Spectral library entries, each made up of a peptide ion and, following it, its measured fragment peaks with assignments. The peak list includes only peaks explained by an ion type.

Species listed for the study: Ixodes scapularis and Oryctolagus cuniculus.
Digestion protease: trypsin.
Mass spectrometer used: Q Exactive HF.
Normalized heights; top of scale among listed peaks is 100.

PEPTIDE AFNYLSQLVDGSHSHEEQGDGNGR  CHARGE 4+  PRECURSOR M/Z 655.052
185.166, 11 internal LV-CO / 191.119, 100 a2+ / 201.125, 11 internal LS / 213.162, 8 internal LV / 216.100, 34 internal SQ /
219.115, 35 b2+ / 250.120, 55 internal NY-CO / 262.121, 18 internal FN / 278.115, 28 internal NY / 311.174, 10 internal LSQ-H2O /
329.185, 27 internal LSQ / 333.158, 24 b3+ / 391.201, 31 internal NYL / 403.207, 64 y4+ / 468.225, 11 a4+ /
496.222, 13 b4+ / 575.258, 27 y6+ / 661.783, 9 y12++ / 670.291, 7 y19+++ / 703.316, 21 y7+ /
733.808, 54 y14++ / 782.320, 8 y15-H2O++ / 782.819, 9 y15-H2O++ isotope / 791.321, 62 y15++ / 831.850, 12 y16-H2O++ /
832.358, 33 y8+ / 840.858, 67 y16++ / 888.893, 8 y17-NH3++ / 897.401, 44 y17++ / 920.457, 49 b8-NH3+ /
952.920, 16 y18-NH3++ / 961.409, 27 y9+ / 1004.949, 45 y19++ / 1061.491, 17 y20++ / 1098.463, 17 y10+ /
1185.494, 20 y11+ / 1190.593, 11 b11-H2O+
P(correct): 99%

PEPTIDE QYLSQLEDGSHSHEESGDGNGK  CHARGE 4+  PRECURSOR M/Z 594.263
204.136, 27 y2+ / 264.136, 37 a2+ / 274.120, 30 b2-H2O+ / 292.131, 16 b2+ / 329.184, 16 internal LSQ /
387.206, 27 b3-H2O+ / 388.189, 26 b3-NH3+ / 405.216, 16 b3+ / 474.237, 20 b4-H2O+ / 475.227, 19 b4-NH3+ /
602.297, 100 b5-H2O+ / 617.253, 13 y7-NH3+ / 627.261, 15 y12++ / 699.290, 35 y14++ / 715.384, 37 b6-H2O+ /
746.299, 22 y8-NH3+ / 756.805, 55 y15++ / 763.326, 21 y8+ / 812.323, 24 y16-H2O++ / 821.323, 32 y16++ /
877.872, 34 y17++ / 892.362, 19 y9+ / 959.459, 12 b8-H2O+ / 1029.430, 16 y10+ / 1116.453, 22 y11+
P(correct): 99%